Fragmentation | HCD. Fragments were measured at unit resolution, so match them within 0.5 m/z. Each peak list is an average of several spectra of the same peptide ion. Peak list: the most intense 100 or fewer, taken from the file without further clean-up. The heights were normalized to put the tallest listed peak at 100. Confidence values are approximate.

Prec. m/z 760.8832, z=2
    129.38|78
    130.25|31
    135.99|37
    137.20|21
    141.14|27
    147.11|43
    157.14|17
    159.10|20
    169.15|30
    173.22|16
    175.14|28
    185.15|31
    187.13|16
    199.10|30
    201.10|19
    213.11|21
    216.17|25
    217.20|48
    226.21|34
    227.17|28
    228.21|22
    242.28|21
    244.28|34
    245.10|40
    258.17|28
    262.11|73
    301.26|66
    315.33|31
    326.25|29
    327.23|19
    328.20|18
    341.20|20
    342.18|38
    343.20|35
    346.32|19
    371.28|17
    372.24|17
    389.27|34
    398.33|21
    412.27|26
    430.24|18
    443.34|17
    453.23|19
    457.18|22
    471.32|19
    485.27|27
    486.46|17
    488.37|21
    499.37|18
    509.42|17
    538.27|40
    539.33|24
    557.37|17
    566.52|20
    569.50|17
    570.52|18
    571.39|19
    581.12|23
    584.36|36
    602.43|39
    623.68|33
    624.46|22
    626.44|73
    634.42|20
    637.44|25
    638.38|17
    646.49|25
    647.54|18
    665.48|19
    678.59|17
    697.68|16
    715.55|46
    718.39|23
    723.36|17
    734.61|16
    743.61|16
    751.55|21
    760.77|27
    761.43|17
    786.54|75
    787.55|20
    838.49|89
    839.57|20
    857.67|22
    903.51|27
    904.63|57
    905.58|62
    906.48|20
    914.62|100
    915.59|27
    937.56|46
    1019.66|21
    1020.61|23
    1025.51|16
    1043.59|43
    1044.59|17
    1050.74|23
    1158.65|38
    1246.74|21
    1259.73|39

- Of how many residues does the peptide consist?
  Its length is 14 residues.

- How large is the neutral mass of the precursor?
  1519.752 Da, obtained as 2 × (m/z − 1.00728).

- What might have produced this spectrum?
  1. FNTDEGAALNVLEK (0.99)

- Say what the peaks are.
  914.62 y9, 786.54 y7, 262.11 b2, 715.55 y6, 1043.59 y10, 147.11 y1, 245.10 b2-NH3, 602.43 y5, 1259.73 y12, 1158.65 y11, 389.27 y3, 258.17 y2-H2O, 915.59 y9 isotope, 718.39 b7-NH3, 857.67 y8, 488.37 y4, 787.55 y7 isotope, 471.32 y4-NH3, 1044.59 y10 isotope, 372.24 y3-NH3, 371.28 y3-H2O

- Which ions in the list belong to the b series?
  b2.